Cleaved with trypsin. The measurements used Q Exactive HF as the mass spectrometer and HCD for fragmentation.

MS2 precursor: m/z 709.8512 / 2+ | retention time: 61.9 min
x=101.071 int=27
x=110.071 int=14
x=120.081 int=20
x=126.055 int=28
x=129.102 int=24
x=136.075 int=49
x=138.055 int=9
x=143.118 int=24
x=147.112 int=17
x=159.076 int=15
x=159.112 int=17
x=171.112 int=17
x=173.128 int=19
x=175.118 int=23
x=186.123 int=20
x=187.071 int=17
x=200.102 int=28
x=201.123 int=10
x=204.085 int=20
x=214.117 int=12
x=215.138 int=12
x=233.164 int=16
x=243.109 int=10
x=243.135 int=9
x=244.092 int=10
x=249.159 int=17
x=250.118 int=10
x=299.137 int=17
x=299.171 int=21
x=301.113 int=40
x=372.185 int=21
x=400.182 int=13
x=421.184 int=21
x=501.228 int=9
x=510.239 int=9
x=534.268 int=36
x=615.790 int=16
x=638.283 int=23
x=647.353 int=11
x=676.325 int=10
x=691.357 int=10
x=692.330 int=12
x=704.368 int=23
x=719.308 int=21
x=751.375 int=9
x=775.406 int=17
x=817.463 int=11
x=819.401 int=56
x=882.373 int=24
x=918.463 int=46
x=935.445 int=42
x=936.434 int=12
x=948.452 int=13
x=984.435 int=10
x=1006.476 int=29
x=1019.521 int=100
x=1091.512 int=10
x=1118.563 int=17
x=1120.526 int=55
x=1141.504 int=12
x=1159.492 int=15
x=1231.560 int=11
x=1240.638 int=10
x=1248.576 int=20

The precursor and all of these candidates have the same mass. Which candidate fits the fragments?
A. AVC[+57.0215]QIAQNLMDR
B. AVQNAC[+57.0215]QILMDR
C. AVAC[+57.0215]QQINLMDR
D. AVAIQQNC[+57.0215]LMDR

Select B (AVQNAC[+57.0215]QILMDR).

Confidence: almost certain
Peak identities: 175.118 y1 | 421.184 y3 | 534.268 y4 | 647.353 y5 | 775.406 y6 | 935.445 y7 | 1006.476 y8 | 1120.526 y9 | 1248.576 y10 | 171.112 b2 | 299.171 b3 | 1231.560 y10-NH3 | 615.790 y10-H2O++ | 143.118 a2 | 101.071 imm. Q